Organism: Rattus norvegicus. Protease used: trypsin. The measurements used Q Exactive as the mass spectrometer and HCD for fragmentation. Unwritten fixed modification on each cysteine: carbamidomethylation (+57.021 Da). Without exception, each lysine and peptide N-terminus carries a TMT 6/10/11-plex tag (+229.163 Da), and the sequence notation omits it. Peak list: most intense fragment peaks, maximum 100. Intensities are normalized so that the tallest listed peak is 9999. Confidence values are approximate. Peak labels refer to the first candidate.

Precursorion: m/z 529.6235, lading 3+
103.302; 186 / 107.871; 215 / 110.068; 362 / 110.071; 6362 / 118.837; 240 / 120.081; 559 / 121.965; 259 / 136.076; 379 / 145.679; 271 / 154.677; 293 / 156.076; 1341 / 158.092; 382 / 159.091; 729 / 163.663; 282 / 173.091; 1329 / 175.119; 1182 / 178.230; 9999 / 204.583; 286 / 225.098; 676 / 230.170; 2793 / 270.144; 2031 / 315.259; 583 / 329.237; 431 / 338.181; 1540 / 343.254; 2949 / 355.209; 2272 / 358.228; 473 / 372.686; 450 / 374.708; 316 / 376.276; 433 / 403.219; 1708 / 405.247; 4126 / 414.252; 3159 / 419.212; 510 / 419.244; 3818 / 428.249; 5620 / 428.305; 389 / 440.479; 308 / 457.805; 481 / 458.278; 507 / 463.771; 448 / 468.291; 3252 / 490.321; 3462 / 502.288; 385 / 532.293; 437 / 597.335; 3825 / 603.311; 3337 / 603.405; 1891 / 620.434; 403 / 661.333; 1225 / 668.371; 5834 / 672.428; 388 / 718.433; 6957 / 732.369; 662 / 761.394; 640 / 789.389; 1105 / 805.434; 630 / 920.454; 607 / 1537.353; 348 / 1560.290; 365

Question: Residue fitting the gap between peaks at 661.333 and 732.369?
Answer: The gap is 71.036, which matches alanine (A), residue mass 71.037.

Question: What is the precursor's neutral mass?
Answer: First m/z − 1.00728, then × 3: 1585.849 Da.

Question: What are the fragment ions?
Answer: 718.433 [b4] | 110.071 [imm. H] | 668.371 [y6-64] | 428.249 [b5^2] | 597.335 [y5-64] | 419.244 [b5-18^2] | 490.321 [b2] | 468.291 [y4-64] | 343.254 [b1] | 230.170 [whole tag] | 355.209 [y3-64] | 603.405 [b3] | 661.333 [y5] | 175.119 [y1] | 732.369 [y6] | 805.434 [y7-64] | 920.454 [y8-64] | 315.259 [a1] | 120.081 [imm. F] | 463.771 [b6^2] | 532.293 [y4] | 158.092 [y1-17]

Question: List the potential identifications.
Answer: {"IFLN[Deamidated]HAELPM[Oxidation]R": 0.95}

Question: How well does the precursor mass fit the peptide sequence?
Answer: A theoretical m/z of 529.6236 puts the error at -0.2 ppm.

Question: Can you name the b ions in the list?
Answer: b1, b2, b3, b4, b5 and b6.